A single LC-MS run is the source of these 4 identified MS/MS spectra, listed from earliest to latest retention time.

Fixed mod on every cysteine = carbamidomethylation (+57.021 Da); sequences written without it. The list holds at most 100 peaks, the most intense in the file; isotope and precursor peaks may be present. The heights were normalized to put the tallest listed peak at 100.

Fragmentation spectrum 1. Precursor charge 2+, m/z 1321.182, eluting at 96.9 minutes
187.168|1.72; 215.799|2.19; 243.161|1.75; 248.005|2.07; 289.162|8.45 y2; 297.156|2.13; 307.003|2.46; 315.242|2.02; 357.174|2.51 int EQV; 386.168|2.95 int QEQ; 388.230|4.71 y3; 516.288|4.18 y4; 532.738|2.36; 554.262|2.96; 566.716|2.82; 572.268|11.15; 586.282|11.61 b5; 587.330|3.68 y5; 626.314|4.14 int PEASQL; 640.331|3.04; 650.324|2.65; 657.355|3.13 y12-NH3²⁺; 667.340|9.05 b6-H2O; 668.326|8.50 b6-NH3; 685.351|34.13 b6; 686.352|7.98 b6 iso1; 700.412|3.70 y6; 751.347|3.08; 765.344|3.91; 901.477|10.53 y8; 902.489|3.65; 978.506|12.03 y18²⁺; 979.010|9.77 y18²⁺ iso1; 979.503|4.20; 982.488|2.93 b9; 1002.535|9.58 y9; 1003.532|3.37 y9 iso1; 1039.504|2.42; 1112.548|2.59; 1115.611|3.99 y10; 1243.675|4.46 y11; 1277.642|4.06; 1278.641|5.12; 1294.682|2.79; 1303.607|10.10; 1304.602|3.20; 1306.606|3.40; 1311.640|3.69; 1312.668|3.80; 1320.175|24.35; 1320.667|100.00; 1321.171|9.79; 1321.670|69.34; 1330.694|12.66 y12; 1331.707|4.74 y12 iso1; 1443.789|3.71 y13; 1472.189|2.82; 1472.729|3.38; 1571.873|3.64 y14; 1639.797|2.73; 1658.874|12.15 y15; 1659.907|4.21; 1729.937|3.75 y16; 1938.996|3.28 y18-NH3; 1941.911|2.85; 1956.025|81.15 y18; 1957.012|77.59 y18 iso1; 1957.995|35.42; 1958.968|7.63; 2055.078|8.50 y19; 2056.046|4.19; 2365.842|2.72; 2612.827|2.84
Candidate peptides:
- ISQEQVPEASQLSQLTSNLAQVNR at M+1 (confidence 0.90)
Modified residues: none
Protein's organism: Homo sapiens

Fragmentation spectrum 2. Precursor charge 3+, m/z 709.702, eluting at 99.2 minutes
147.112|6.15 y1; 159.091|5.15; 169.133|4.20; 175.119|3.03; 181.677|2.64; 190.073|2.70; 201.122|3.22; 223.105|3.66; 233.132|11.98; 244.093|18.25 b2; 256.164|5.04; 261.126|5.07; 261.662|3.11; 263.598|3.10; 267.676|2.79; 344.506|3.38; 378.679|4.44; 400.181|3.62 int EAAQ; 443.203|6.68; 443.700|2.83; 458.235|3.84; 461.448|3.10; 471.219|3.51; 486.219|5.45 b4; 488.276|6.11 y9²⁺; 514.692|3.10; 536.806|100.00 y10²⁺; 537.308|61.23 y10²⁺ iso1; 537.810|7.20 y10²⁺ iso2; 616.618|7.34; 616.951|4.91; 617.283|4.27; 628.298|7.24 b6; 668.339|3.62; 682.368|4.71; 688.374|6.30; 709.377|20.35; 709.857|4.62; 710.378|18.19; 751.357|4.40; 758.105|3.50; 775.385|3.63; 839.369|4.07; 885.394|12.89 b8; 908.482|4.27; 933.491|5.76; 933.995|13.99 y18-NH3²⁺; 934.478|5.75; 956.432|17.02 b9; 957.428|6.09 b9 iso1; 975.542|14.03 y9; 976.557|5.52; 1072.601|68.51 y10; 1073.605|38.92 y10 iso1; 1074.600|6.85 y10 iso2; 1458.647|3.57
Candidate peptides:
- DQLEAAQEAVPPADIVFSVK (confidence 0.90)
Modified residues: none

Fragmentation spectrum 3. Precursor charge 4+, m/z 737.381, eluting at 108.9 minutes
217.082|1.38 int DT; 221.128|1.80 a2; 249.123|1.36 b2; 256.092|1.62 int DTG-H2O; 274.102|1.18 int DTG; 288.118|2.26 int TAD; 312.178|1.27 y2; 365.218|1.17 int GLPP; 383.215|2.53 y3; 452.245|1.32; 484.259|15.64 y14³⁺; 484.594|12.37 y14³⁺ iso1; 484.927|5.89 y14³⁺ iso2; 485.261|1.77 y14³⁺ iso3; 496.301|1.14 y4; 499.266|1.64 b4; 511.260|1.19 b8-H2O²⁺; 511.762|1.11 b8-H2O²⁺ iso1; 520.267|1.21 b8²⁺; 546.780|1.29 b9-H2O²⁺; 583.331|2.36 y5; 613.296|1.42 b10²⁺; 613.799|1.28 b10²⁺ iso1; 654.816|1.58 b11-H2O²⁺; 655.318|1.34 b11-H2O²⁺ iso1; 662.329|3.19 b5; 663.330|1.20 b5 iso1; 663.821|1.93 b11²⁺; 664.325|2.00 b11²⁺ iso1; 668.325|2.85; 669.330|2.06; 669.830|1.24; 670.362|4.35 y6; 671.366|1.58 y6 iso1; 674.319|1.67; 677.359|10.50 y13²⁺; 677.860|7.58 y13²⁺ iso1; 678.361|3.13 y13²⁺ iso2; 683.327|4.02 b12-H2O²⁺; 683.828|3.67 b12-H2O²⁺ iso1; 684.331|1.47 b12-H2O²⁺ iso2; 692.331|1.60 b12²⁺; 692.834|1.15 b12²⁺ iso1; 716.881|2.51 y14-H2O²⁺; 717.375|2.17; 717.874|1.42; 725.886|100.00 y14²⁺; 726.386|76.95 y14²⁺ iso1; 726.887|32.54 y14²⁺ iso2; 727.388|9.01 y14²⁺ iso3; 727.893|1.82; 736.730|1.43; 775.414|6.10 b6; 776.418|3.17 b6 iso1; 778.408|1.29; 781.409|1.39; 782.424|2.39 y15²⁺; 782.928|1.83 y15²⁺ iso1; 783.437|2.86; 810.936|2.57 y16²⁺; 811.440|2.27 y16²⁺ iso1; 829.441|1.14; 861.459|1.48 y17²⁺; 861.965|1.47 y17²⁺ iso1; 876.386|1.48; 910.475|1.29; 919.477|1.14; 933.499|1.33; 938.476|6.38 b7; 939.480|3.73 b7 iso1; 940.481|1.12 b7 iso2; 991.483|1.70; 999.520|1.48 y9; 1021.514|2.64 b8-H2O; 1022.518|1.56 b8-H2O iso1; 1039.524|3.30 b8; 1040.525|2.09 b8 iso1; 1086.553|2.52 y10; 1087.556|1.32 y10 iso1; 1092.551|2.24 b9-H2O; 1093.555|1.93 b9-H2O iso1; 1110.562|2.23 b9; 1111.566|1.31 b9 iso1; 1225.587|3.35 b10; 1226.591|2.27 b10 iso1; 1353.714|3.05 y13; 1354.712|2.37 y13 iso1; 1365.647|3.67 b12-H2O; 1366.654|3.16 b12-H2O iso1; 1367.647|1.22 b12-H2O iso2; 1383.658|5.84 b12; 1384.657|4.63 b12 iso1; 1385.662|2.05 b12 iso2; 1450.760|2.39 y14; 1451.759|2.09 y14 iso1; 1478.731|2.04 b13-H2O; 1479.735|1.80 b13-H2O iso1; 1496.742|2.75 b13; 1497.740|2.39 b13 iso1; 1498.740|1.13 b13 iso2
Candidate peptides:
- TFLHYLYTADTGLPPGLSSELSSLAHR (confidence 0.99)
Modified residues: none
Protein's organism: Homo sapiens

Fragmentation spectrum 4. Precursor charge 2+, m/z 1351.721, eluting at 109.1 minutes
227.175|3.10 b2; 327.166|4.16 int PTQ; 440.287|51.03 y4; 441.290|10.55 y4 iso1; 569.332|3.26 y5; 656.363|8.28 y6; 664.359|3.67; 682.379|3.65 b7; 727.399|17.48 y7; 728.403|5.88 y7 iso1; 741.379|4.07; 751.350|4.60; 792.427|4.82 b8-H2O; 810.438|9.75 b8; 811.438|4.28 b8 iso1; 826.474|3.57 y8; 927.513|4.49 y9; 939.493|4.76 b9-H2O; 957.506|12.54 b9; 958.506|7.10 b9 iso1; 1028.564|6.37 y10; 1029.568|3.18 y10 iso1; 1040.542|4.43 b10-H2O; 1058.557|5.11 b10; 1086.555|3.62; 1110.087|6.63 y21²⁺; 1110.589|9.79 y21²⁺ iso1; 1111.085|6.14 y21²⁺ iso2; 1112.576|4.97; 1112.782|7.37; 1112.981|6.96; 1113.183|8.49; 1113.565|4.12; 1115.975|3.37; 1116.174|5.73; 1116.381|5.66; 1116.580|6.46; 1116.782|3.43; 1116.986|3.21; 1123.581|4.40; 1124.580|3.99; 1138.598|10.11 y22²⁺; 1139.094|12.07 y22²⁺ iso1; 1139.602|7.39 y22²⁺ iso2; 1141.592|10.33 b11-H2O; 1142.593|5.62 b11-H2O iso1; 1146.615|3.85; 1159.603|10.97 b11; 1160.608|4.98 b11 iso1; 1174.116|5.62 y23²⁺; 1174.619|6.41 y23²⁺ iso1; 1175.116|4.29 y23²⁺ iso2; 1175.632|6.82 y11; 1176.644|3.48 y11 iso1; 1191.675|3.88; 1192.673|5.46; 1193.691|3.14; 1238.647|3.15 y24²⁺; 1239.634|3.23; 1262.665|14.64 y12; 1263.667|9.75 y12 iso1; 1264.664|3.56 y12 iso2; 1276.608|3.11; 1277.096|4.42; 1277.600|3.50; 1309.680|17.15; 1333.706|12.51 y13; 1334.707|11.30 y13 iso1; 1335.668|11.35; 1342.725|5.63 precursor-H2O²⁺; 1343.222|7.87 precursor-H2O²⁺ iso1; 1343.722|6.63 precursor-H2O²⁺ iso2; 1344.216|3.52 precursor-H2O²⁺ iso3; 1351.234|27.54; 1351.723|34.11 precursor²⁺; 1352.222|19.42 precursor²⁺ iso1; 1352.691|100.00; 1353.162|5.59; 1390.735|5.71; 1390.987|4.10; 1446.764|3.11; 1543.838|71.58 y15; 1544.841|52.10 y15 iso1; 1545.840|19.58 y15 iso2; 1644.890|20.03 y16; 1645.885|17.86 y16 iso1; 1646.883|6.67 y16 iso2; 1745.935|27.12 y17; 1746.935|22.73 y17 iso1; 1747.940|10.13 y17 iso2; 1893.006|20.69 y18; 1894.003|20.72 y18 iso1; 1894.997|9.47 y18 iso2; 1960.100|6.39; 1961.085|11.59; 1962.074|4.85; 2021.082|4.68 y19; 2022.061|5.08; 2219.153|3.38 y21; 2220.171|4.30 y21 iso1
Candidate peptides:
- LLEAGPTQFTTPLASFTTVASEPPVK (confidence 0.99)
Modified residues: none
Protein's organism: Homo sapiens

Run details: The biological material was derived from Homo sapiens. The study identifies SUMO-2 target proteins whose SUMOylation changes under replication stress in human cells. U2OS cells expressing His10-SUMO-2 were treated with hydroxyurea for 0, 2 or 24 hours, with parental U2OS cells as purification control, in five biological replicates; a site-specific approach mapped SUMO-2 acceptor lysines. Recorded for this sample: strain: U2OS; treatment: hydroxyurea; time: 24 h; extract: His10-SUMO-2 conjugate purification (denaturing). Digest: trypsin. The data were collected using HCD fragmentation.